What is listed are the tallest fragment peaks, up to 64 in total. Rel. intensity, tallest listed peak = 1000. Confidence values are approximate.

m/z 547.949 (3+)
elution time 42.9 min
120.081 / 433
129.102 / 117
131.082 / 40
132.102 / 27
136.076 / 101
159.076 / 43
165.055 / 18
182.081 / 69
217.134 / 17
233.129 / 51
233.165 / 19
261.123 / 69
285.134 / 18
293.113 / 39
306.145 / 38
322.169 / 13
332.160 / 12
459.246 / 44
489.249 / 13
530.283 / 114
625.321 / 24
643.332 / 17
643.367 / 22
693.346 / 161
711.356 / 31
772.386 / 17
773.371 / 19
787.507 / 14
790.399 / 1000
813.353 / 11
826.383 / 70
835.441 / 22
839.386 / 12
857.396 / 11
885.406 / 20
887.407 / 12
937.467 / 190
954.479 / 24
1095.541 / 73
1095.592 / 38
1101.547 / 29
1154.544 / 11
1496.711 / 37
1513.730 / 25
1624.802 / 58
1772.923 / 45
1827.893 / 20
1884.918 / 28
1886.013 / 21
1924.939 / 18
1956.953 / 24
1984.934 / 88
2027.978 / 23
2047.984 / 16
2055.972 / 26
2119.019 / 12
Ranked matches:
* KQFHFKDFNRAFG - near certain, 99%
Modified residues: none
Elemental formula: C78H108N22O18
Calculated mass: 1640.8212 Da
Share of listed intensity explained: 23%
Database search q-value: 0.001
Protein match: Pterin-4-alpha-carbinolamine dehydratase (PCBD1, P61457)
Residues: 36-48
Precursor neutral mass: 1640.825 Da
Peak assignments: 120.081 is b2-18(2+) | 693.346 is y11(2+) | 711.356 is y6 | 826.383 is y7 | 954.479 is y8 | 1101.547 is y9 | 1496.711 is y12-17 | 1513.730 is y12
Likely also present: SAFPYAHRF/2 at m/z 548.27, with 159.076 is b2 | 306.145 is b3 | 459.246 is y3 | 530.283 is y4 | 790.399 is y6 | 937.467 is y7

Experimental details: Organisms in this study: Homo sapiens and Human immunodeficiency virus 1. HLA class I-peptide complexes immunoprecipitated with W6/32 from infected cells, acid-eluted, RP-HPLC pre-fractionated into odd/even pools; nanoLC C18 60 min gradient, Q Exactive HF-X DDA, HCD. Recorded for this sample: strain: CD4.221-C*12:02; material: B lymphoblastoid cells; treatment: HIV-1 NL4-3 PolV472A infection; genotype: virus Pol V472A mutant; time: 3 days post infection; extract: HLA class I peptides (W6/32 immunoprecipitation); fraction: odd fraction pool. The peptides under study were measured in the absence of a protease digestion step.